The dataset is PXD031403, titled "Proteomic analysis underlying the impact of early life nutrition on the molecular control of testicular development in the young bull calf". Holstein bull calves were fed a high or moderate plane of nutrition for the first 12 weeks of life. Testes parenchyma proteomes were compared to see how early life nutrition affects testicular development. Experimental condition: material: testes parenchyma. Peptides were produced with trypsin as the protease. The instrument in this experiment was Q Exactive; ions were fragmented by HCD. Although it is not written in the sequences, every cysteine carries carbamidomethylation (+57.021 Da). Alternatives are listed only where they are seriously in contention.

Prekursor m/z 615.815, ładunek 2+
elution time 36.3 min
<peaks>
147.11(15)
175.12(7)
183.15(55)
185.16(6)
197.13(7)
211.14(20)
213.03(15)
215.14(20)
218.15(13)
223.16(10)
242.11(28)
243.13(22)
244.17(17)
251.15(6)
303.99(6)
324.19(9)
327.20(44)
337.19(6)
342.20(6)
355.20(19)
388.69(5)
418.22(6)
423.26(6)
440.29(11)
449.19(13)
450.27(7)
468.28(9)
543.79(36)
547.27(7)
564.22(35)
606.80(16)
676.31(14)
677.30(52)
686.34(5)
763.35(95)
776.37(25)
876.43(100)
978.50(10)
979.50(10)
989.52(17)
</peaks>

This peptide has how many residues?
Residues: 12.

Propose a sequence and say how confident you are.
SGPILSEEAEAK 99%

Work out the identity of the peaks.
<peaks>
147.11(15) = y1
175.12(7) = n/a
183.15(55) = PI-CO internal
185.16(6) = n/a
197.13(7) = n/a
211.14(20) = PI internal
213.03(15) = n/a
215.14(20) = n/a
218.15(13) = y2
223.16(10) = n/a
242.11(28) = b3
243.13(22) = n/a
244.17(17) = n/a
251.15(6) = n/a
303.99(6) = n/a
324.19(9) = n/a
327.20(44) = a4
337.19(6) = b4-H2O
342.20(6) = n/a
355.20(19) = b4
388.69(5) = n/a
418.22(6) = n/a
423.26(6) = n/a
440.29(11) = a5
449.19(13) = n/a
450.27(7) = b5-H2O
468.28(9) = b5
543.79(36) = y10²⁺
547.27(7) = y5
564.22(35) = n/a
606.80(16) = prec-H2O²⁺
676.31(14) = y6
677.30(52) = n/a
686.34(5) = n/a
763.35(95) = y7
776.37(25) = n/a
876.43(100) = y8
978.50(10) = n/a
979.50(10) = n/a
989.52(17) = y9
</peaks>

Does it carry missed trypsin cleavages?
None.

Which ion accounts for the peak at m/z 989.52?
That peak, m/z 989.52, is y9: the last 9 residues (ILSEEAEAK), charge 1+.

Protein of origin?
Pre-B-cell leukemia transcription factor-interacting protein 1 (PBXIP1, A6QLY7), residues 70 to 81.